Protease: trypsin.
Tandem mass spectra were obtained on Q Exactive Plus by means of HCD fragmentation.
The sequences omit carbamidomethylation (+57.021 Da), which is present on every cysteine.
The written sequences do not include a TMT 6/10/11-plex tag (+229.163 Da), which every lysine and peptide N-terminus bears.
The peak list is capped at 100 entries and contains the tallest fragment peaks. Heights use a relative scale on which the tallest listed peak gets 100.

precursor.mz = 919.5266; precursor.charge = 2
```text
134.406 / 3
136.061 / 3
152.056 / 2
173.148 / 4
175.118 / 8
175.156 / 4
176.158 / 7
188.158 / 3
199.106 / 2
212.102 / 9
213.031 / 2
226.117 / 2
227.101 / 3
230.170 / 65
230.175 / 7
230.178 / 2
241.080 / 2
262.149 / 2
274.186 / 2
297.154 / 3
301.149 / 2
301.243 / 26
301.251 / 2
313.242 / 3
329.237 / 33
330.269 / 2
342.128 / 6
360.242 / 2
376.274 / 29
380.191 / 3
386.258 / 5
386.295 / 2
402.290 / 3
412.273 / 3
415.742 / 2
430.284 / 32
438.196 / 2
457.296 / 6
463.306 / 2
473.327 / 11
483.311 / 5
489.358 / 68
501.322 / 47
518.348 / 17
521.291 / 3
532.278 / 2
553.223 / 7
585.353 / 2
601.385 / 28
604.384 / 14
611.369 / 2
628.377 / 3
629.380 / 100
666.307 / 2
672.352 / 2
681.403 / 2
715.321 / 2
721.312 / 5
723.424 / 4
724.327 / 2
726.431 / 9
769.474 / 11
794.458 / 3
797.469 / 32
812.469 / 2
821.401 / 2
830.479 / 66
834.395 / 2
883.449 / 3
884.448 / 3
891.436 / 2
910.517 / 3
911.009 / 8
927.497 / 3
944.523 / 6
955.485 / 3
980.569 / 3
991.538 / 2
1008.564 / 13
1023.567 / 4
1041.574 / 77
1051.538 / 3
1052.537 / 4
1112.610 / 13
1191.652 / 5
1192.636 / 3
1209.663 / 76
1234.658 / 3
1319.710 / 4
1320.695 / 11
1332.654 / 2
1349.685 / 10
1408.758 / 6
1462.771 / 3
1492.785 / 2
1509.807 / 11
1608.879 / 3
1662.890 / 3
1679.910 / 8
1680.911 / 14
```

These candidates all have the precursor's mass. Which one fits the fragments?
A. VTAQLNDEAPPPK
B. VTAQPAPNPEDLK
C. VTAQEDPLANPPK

Select B (VTAQPAPNPEDLK). b and y ions matched in the spectrum: 10 for A, 21 for B and 11 for C.

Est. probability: 0.99
Annotated peaks: 376.274 [y1 +K] | 489.358 [y2 +L] | 604.384 [y3 +D] | 830.479 [y5 +PE] | 944.523 [y6 +N] | 1041.574 [y7 +P] | 521.291 [y7++] | 1112.610 [y8 +A] | 1209.663 [y9 +P] | 1408.758 [y11 +AQ] | 1509.807 [y12 +T] | 329.237 [b1 +V] | 430.284 [b2 +T] | 501.322 [b3 +A] | 629.380 [b4 +Q] | 726.431 [b5 +P] | 797.469 [b6 +A] | 1008.564 [b8 +PN] | 1234.658 [b10 +PE] | 1349.685 [b11 +D] | 1462.771 [b12 +L] | 812.469 [y5-H2O] | 927.497 [y6-NH3] | 1023.567 [y7-H2O] | 1191.652 [y9-H2O] | 1192.636 [y9-NH3] | 1319.710 [y10-H2O] | 1320.695 [y10-NH3] | 1492.785 [y12-NH3] | 412.273 [b2-H2O] | 483.311 [b3-H2O] | 611.369 [b4-H2O] | 991.538 [b8-NH3] | 1332.654 [b11-NH3] | 301.243 [a1] | 402.290 [a2] | 473.327 [a3] | 601.385 [a4] | 769.474 [a6] | 980.569 [a8] | 910.517 [p-H2O++] | 911.009 [p-NH3++] | 199.106 [int. PE-CO] | 212.102 [int. PN] | 226.117 [int. QP] | 227.101 [int. PE] | 297.154 [int. AQP] | 301.149 [int. TAQ] | 342.128 [int. PED] | 380.191 [int. PAPN] | 438.196 [int. PNPE] | 553.223 [int. PNPED] | 666.307 [int. PNPEDL] | 230.170 [cleaved tag]